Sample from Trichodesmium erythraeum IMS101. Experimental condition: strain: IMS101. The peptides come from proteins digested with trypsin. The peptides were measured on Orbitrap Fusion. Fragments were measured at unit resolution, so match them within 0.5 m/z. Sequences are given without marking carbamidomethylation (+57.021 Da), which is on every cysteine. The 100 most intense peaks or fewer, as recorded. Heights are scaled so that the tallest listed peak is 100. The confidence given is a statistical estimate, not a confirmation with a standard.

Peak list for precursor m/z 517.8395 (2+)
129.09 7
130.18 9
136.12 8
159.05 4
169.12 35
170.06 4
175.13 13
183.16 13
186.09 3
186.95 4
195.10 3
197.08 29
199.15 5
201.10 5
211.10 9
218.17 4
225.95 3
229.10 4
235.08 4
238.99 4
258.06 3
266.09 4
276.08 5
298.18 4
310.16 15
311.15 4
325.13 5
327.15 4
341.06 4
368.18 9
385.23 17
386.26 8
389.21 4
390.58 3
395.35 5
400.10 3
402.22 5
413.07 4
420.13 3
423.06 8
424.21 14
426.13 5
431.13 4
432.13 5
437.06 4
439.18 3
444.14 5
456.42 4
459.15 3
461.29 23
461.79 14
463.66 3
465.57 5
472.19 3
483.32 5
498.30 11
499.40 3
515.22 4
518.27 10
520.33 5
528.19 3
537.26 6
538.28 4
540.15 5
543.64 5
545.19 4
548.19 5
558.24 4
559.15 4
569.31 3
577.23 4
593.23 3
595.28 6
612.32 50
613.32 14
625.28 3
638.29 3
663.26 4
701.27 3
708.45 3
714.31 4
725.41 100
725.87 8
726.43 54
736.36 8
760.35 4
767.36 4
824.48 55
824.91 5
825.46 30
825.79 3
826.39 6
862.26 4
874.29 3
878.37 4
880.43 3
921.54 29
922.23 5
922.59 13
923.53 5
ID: IPVINLPLR
ID confidence: 0.99
Modified residues: none
Formula: C49H87N13O11
Precursor error: -0.3 ppm
Intensity explained: 42%
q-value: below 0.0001
Precursor neutral mass: 1033.664 Da
Order not shown by the fragments: P7-L8
Peak identities: 175.13 (y(1)), 183.16 (a(2)), 211.10 (b(2)), 310.16 (b(3)), 368.18 (y(3)-NH3), 385.23 (y(3)), 461.29 (y(8)++), 498.30 (y(4)), 499.40 (y(4) 13C), 520.33 (b(5)-NH3), 537.26 (b(5)), 595.28 (y(5)-NH3), 612.32 (y(5)), 613.32 (y(5) 13C), 708.45 (y(6)-NH3), 725.41 (y(6)), 824.48 (y(7)), 921.54 (y(8))